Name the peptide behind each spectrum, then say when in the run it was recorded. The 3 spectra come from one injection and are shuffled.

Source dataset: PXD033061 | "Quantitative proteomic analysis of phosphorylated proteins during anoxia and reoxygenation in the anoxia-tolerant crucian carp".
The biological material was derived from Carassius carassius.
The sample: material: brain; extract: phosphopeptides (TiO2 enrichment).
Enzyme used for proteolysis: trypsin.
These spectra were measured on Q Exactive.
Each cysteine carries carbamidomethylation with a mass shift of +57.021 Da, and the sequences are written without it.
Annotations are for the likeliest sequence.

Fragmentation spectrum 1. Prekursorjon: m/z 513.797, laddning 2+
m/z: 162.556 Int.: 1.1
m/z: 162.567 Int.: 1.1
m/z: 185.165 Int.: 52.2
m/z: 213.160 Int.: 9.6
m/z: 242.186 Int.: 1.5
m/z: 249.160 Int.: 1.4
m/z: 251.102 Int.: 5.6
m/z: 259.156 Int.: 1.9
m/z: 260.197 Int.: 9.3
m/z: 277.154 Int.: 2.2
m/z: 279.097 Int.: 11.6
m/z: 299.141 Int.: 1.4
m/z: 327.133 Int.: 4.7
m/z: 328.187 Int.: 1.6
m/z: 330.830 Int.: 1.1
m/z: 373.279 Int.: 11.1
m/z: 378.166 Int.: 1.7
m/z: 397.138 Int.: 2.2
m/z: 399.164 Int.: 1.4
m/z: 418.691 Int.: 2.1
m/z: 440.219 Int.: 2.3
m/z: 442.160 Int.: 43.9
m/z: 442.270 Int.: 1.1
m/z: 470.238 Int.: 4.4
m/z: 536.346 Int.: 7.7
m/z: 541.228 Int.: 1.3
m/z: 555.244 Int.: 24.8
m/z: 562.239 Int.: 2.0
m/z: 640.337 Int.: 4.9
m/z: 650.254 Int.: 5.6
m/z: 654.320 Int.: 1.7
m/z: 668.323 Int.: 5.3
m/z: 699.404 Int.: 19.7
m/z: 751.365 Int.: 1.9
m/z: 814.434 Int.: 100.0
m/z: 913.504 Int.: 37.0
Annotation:
ion	m/z
y2	260.20
y3	373.28
y4	536.35
y5	699.40
y6	814.43
y7	913.50
b2	213.16
b3	328.19
y2-H2O	242.19
a2	185.17
int. YL-CO	249.16
int. DY-CO	251.10
int. YL	277.15
int. DY	279.10
int. YY-CO	299.14
int. YY	327.13
int. VDY	378.17
int. YYL	440.22
int. DYY	442.16
int. VDYY	541.23
int. DYYL	555.24
Likeliest peptide: LVDYYLLK (prob. 99%)
Eluted at 87.7 min

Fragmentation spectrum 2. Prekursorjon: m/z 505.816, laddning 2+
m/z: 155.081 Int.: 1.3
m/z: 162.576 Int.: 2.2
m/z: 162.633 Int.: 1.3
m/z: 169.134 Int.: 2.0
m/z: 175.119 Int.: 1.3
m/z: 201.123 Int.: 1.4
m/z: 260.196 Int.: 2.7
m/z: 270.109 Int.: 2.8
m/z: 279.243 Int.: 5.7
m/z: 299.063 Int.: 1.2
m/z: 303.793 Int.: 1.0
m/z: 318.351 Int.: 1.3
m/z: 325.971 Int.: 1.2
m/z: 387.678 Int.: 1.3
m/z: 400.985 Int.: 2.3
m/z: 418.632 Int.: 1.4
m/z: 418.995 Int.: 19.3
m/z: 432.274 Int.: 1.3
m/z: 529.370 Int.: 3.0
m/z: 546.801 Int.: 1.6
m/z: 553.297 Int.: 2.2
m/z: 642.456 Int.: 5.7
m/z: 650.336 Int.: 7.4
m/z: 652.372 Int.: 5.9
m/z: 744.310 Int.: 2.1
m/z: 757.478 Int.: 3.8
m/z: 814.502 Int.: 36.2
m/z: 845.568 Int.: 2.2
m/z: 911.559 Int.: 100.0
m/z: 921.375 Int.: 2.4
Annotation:
ion	m/z
y2	260.20
y5	529.37
y6	642.46
y7	757.48
y8	814.50
y9	911.56
b7	652.37
a2	169.13
int. PG	155.08
int. PGD	270.11
int. PGDLGL	553.30
Likeliest peptide: VPGDLGLVLK (prob. 99%)
Eluted at 90.6 min

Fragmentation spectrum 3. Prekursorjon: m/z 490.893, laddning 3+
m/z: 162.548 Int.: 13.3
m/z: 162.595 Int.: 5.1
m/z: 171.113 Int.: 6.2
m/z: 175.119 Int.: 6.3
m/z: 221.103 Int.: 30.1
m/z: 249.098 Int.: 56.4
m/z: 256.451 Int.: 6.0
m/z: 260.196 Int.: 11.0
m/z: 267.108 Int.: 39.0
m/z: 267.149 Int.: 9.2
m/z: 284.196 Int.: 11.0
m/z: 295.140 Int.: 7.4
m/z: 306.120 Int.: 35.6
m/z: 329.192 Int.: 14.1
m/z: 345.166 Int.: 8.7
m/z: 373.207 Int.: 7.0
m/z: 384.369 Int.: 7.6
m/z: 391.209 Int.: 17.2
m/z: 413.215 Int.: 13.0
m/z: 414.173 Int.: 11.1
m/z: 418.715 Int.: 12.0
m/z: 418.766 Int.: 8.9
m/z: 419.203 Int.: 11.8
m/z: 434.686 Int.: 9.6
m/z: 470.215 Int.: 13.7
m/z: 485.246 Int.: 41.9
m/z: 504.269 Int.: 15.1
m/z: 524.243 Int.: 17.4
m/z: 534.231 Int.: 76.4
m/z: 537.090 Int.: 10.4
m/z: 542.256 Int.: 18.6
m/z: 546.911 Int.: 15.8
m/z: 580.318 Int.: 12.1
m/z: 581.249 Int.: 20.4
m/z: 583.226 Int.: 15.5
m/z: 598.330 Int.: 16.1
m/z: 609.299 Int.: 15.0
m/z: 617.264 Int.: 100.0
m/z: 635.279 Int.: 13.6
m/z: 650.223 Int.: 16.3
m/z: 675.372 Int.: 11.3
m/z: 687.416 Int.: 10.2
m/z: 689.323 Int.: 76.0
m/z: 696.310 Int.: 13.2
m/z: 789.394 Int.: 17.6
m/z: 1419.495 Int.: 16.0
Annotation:
ion	m/z
y3	413.22
y4	542.26
y5	689.32
y5(2+)	345.17
b2	249.10
b3	306.12
b4	419.20
b5	534.23
b6	635.28
y4-H2O	524.24
b6-H2O	617.26
a2	221.10
a4	391.21
int. GL	171.11
int. EH	267.11
Likeliest peptide: (pyro)-QHGLDTFFEHEK (prob. 99%)
Eluted at 75.0 min